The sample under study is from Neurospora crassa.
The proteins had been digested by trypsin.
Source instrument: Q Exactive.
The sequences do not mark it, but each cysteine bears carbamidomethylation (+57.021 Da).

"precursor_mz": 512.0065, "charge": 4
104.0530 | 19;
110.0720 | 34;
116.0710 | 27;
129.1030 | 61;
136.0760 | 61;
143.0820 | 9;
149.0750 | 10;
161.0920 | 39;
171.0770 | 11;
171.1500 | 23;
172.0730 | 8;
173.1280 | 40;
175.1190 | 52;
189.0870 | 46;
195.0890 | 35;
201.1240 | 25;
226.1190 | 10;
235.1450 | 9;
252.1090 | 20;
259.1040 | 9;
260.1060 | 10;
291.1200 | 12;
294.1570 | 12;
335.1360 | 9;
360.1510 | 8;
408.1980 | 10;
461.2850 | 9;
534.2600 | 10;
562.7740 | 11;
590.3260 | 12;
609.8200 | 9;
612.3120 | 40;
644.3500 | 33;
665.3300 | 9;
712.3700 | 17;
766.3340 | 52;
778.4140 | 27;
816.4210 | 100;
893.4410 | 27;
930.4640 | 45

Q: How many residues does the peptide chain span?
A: A total of 19 residues.

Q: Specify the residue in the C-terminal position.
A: Arginine, R.

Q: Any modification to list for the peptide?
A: No, none.

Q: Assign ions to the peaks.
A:
- 175.1190: y1 +R
- 461.2850: y4 +GKT
- 590.3260: y5 +E
- 816.4210: y7 +PE
- 930.4640: y8 +N
- 534.2600: y9²⁺ +H
- 562.7740: y10²⁺ +G
- 612.3120: y11²⁺ +V
- 712.3700: y13²⁺ +TV
- 189.0870: b2 +TS
- 360.1510: b4 +GN
- 171.0770: b2-H2O
- 161.0920: a2
- 172.0730: int GN
- 173.1280: int VT-CO
- 195.0890: int GH
- 201.1240: int VT
- 252.1090: int HN
- 259.1040: int SGN
- 294.1570: int VGH
- 335.1360: int GNY
- 408.1980: int VGHN
- 110.0720: Imm-H
- 136.0760: Imm-Y

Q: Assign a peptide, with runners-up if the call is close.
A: TSGNYVTVVGHNPEEGKTR
Match probability: 0.99

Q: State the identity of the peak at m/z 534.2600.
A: The ion y9²⁺ accounts for m/z 534.2600: the last 9 residues (HNPEEGKTR), charge 2+.

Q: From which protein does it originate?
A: 60S ribosomal protein L2 (NCU00413, Q7RVQ9), residues 129 to 147.

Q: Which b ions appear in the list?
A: b2 and b4.

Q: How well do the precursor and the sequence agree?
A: The error is -0.2 ppm relative to the theoretical m/z of 512.0066.